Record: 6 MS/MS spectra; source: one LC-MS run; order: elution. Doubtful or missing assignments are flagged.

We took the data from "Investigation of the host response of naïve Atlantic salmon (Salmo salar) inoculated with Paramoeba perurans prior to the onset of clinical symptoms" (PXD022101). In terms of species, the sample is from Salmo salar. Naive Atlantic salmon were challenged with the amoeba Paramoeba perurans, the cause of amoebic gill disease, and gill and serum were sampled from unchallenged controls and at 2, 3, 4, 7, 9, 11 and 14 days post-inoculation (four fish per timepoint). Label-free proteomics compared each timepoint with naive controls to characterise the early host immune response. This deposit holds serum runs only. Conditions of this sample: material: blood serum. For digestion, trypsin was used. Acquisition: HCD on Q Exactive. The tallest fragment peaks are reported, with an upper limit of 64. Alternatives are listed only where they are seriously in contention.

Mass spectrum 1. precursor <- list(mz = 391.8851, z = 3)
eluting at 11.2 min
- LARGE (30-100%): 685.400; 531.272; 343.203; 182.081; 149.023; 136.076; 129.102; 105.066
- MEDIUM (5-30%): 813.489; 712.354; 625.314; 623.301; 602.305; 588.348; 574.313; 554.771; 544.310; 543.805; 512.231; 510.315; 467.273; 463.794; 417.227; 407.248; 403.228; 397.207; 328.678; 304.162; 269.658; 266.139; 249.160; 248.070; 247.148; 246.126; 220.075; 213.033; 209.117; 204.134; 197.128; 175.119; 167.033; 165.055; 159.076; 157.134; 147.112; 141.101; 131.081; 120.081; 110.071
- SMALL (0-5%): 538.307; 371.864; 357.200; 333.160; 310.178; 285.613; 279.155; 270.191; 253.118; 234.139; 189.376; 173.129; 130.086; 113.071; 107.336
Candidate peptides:
1. SC(cam)LKPK(cam)LDR (confidence 0.75)
2. none of these (confidence 0.25)
Matched peaks:
ion	m/z
y5	685.40
y5^2	343.20
y1	175.12
y6^2	407.25
y7^2	463.79
a2	220.08
b2	248.07
y8^2 13C	544.31
y3	403.23
y8^2	543.81
y4	588.35
y6	813.49
a3	333.16

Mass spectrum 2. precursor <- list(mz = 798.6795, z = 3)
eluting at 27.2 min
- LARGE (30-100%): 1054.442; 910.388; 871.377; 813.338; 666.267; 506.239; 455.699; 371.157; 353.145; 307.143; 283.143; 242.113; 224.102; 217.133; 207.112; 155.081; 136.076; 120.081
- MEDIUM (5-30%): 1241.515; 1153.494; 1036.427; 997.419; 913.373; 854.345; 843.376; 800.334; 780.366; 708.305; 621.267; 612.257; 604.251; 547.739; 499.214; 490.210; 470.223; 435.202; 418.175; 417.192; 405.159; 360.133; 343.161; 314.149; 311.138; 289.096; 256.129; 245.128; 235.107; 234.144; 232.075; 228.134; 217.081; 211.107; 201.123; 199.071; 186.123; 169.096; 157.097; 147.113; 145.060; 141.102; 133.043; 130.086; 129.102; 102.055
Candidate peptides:
1. YFSK(cam)GC(cam)APGSEVGSPFC(cam)AQC(cam)K (confidence 0.70)
2. none of these (confidence 0.30)
Matched peaks:
ion	m/z
y7	910.39
y7^2	455.70
y9	1054.44
b7	871.38
imm(Y)	136.08
y5	666.27
y2	307.14
imm(F)	120.08
a2	283.14
internal PGSE	371.16
y4	506.24
internal PGS-H2O	224.10
y6	813.34
internal PGS	242.11
internal FS-CO	207.11
internal PF-CO	217.13
internal PG	155.08
y3-NH3	418.18
y3-H2O	417.19
y1-H2O	129.10
internal SE	217.08
b11-H2O^2	612.26
y1	147.11
y8	997.42
internal SE-H2O	199.07
internal FS	235.11
y8^2	499.21
internal PF	245.13
y8-H2O^2	490.21
b6	800.33
y3	435.20
imm(E)	102.06
internal PGSEV	470.22
internal PFC(cam)	405.16
internal VG	157.10
b2	311.14
internal AP-CO	141.10
b10-H2O^2	547.74
internal AP	169.10
internal PFC(cam)AQ	604.25
b11^2	621.27
a7	843.38
internal C(cam)AQ	360.13
internal QC(cam)	289.10
y9-H2O	1036.43
imm(C(cam))	133.04
b7-NH3	854.35
internal GS	145.06
internal C(cam)A	232.08
b11	1241.52
y1-NH3	130.09

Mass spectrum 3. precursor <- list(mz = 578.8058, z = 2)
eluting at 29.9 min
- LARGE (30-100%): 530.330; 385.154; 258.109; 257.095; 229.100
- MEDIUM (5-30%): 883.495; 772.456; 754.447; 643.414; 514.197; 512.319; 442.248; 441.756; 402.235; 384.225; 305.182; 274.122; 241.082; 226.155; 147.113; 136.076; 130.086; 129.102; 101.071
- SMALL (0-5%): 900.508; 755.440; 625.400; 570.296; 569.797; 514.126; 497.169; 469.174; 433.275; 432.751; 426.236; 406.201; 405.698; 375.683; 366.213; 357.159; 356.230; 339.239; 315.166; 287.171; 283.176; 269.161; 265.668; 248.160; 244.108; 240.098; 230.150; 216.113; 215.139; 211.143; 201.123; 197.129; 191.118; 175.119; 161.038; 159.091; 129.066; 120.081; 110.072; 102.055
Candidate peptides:
1. C(cam)LQ(-nh3)EIPKGTK (confidence 0.75)
2. none of these (confidence 0.25)
Matched peaks:
ion	m/z
y5	530.33
b3	385.15
b4	514.20
internal PK	226.16
y3	305.18
internal Q(-nh3)E	241.08
y6	643.41
y7	772.46
y1-H2O	129.10
y1	147.11
y5-H2O	512.32
b2	274.12
y8^2	442.25
y1-NH3	130.09
y7-H2O	754.45
internal PKGT	384.23
y8	883.50
prec-NH3^2	570.30
y2	248.16
a3	357.16
y4	433.28
b4-NH3	497.17
internal PKG	283.18
y6-H2O	625.40
prec-H2O^2	569.80
y3-H2O	287.17
imm(E)	102.06
y5^2	265.67
internal IPK	339.24
y2-H2O	230.15
internal IP	211.14

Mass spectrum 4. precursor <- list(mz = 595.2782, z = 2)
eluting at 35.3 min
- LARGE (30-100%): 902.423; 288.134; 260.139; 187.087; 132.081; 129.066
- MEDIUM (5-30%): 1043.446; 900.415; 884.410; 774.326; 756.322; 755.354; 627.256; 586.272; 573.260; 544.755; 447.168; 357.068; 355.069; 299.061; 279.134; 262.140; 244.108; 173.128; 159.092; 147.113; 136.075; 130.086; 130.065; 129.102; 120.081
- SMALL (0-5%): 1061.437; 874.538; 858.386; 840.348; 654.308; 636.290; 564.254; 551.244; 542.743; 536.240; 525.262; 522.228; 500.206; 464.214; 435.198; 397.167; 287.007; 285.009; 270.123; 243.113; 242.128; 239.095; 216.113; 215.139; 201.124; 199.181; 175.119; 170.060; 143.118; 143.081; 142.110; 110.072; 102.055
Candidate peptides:
1. TWFTEQLDK with a sodium ion in place of a proton (+21.982 Da) (unlocalised) (confidence 0.90)
Matched peaks:
ion	m/z
a2	260.14
y7	902.42
b2	288.13
y6	755.35
y1	147.11
y1-H2O	129.10
y1-NH3	130.09
imm(F)	120.08
imm(W)	159.09
y7-H2O	884.41
b8	1043.45
y2	262.14
y8^2	544.76
prec-H2O^2	586.27
y5	654.31
b2-H2O	270.12
y5-H2O	636.29

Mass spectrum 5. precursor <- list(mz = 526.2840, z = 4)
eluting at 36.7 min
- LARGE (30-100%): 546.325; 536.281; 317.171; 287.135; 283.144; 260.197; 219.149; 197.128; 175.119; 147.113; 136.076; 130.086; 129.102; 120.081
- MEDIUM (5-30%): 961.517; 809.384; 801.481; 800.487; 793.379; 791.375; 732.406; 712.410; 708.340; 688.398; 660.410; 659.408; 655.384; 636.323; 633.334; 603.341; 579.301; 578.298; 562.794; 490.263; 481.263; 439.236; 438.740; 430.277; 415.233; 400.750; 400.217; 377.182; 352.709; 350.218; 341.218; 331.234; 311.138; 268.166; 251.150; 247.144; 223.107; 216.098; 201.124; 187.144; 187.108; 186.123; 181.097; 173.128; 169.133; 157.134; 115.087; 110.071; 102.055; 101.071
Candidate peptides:
1. VLHGEPVVFYC(cam)LNK(cam)ELK (confidence 0.70)
2. VLHGEPVVFYC(cam)LNKE(cam)LK (confidence 0.05)
3. none of these (confidence 0.25)
Matched peaks (best match):
ion	m/z
imm(F)	120.08
imm(Y)	136.08
y1	147.11
b6^2	317.17
y1-H2O	129.10
y1-NH3	130.09
b5	536.28
y2	260.20
y8^2	562.79
imm(E)	102.06
imm(H)	110.07
y6	801.48
b7	732.41
y7	961.52
y9^2	636.32
b6	633.33
y5	688.40
y7^2	481.26
b3	350.22

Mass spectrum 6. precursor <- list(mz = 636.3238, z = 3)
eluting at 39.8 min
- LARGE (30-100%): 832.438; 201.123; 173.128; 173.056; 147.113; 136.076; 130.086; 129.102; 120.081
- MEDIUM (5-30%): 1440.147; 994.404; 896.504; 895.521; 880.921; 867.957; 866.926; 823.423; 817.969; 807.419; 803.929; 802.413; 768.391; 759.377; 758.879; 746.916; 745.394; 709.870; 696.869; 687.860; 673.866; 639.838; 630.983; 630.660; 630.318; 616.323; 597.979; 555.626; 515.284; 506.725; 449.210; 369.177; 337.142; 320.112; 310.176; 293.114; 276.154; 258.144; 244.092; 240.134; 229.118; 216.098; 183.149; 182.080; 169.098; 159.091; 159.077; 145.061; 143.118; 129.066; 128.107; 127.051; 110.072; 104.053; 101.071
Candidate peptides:
1. DGAGDVAFIKPLAVPAAEK with a calcium ion in place of two protons (+37.947 Da); the site is not settled (confidence 0.40)
2. none of these (confidence 0.60)
Matched peaks:
ion	m/z
b2	173.06
y1-H2O	129.10
y1	147.11
y1-NH3	130.09
y16^2	832.44
imm(F)	120.08
y5	515.28
b10^2	506.73
y18^3	597.98
y5^2	258.14
a2	145.06
a3	216.10
internal PAA	240.13
b3	244.09
y2	276.15
y17^2	867.96
y9	895.52
y15^2	803.93
prec-H2O^3	630.32
internal PAAE	369.18
b18^2	880.92